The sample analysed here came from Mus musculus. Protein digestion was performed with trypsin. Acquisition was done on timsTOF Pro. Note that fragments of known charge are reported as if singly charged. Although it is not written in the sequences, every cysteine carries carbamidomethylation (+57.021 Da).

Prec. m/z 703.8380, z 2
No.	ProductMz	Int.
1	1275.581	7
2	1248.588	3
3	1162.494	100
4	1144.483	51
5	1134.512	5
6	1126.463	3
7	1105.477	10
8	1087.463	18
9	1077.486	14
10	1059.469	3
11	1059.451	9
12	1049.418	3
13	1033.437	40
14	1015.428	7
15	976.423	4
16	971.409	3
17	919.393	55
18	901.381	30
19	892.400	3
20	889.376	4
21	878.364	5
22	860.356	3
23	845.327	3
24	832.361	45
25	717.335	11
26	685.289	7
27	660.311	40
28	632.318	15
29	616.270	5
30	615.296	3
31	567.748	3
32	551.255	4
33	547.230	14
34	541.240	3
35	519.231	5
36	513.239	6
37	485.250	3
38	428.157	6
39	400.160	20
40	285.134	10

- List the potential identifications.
  FHDFLGDSWGIL (confidence 99%)

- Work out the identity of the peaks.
  b2: 285.134
b3: 400.160
a4: 519.231
b4: 547.230
a5: 632.318
b5: 660.311
b6: 717.335
b7: 832.361
b8-H2O: 901.381
b8: 919.393
b9-H2O: 1087.463
b9: 1105.477
b10-H2O: 1144.483
b10: 1162.494
b11: 1275.581

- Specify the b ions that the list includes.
  b2, b3, b4, b5, b6, b7, b8, b9, b10 and b11.

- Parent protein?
  Peroxiredoxin-6 (Prdx6, O08709), residues 25 to 36.

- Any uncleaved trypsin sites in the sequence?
  None present.

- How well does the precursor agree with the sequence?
  Compared with the calculated m/z (703.8406), the error amounts to -3.7 ppm.